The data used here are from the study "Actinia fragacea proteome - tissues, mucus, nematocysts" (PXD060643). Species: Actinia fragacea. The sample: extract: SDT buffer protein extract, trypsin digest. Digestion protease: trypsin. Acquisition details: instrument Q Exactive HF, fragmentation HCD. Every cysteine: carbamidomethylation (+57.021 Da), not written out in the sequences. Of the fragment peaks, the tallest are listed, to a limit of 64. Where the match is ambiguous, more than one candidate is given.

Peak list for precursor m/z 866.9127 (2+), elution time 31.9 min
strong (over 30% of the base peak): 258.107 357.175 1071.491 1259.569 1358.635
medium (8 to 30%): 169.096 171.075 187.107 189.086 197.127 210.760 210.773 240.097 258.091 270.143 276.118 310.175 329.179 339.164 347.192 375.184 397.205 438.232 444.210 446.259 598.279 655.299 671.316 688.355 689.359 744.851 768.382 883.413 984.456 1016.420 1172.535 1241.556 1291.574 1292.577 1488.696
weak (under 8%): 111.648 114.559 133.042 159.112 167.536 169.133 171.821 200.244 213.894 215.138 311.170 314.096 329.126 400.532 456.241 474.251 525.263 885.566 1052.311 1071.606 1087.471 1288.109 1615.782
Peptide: STSVVSTSTDLGGGSSYK (0.99)
Modifications: none; Monoisotopic mass: 1731.8163 Da; Error: -3.1 ppm; Cleavages seen: 13 of 17; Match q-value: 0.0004; Protein match: Ubiquitin-associated protein 2-like isoform X1 (LOC116294621, A0A6P8HP15); Precursor neutral mass: 1731.811 Da
Peak assignments: y13 1259.569; b4-H2O 357.175; b3-H2O 258.107; y14 1358.635; y11 1071.491; b4 375.184; y12 1172.535; y7 655.299; y8 768.382; b3 276.118; y10 984.456; int(SV) 187.107; b2 189.086; b2-H2O 171.075; y9 883.413; y14-NH3²⁺ 671.316; y2 310.175; a4 347.192; y13-H2O 1241.556; y3 397.205; int(SV-H2O) 169.096; a5 446.259; y6 598.279; b5 474.251; int(SV-CO) 159.112; b5-H2O 456.241